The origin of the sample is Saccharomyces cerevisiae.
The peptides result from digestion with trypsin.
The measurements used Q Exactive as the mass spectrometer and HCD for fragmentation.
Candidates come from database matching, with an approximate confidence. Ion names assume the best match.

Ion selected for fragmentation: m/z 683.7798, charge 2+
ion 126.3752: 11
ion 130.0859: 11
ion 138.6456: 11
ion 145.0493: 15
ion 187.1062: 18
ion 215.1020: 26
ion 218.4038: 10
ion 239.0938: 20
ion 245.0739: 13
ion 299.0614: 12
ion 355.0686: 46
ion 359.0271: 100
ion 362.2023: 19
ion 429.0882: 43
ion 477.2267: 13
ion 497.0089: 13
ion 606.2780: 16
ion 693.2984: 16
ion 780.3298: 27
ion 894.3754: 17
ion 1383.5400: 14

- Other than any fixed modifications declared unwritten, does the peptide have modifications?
  No.

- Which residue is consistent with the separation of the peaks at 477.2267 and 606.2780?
  The separation is 129.0513, consistent with glutamate (E) at residue mass 129.0426.

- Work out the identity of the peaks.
  362.2023 y3 +SQK | 477.2267 y4 +D | 606.2780 y5 +E | 693.2984 y6 +S | 780.3298 y7 +S | 894.3754 y8 +N | 215.1020 b2 +VD | 130.0859 y1-NH3 | 187.1062 a2

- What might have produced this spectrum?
  1. VDEENSSEDSQK - confident

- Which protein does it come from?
  Mitochondrial import inner membrane translocase subunit TIM54 (TIM54, P47045), residues 317 to 328.

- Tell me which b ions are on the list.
  b2.

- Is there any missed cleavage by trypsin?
  Zero missed sites.

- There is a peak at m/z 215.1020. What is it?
  m/z 215.1020 = b2; the first 2 residues (VD), charge 1+.